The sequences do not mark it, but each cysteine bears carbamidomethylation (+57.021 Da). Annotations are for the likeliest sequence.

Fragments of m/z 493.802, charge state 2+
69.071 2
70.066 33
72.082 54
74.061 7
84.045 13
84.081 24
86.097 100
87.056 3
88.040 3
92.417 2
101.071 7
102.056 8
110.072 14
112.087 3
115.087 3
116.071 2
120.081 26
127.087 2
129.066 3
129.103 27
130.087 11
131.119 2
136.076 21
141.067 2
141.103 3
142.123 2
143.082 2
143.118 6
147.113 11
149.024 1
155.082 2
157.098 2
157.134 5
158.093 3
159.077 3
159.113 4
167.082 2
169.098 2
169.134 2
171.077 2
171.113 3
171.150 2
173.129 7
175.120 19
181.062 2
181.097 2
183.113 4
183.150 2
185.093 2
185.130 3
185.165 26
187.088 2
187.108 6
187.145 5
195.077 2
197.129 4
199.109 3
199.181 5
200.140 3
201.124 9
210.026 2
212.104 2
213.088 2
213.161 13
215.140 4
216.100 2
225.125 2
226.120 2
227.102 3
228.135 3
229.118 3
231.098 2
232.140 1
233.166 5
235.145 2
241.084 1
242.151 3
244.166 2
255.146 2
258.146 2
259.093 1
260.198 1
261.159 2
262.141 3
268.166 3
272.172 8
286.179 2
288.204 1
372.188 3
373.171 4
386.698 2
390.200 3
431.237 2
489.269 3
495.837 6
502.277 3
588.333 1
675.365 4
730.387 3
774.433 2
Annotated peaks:
| m/z | ion |
|---|---|
| 86.10 | imm L/I |
| 72.08 | imm V |
| 129.10 | y1-H2O+ |
| 185.17 | a2+ |
| 84.08 | imm K-NH3 |
| 84.05 | imm Q-NH3 |
| 213.16 | b2+ |
| 147.11 | y1+ |
| 130.09 | y1-NH3+ |
| 101.07 | imm Q |
| 373.17 | y3-NH3+ |
| 675.37 | y6+ |
| 262.14 | y2+ |
| 268.17 | internal VSV-H2O |
| 88.04 | imm D |
| 390.20 | y3+ |
| 489.27 | y4+ |
| 372.19 | y3-H2O+ |
| 286.18 | internal VSV |
| 774.43 | y7+ |
| 588.33 | y5+ |
Best match: VLVSVVQDK, near certain, 99%
Modified residues: none; Formula: C44H79N11O14; Calculated mass: 985.5808 Da; Intensity explained: 49%; Bond coverage: 7 of 8; Protein's organism: Cavia porcellus

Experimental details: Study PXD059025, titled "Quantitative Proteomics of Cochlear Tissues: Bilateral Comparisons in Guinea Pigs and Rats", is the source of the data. The study's record names Rattus norvegicus and Cavia porcellus. Recorded for this sample: run type: fraction series; material: cochlea (whole tissue); health: healthy; extract: SDS-PAGE in-gel trypsin digest; fraction: gel slice 3. Proteins were cut into peptides with trypsin. Precursors were fragmented using HCD; instrument: Q Exactive.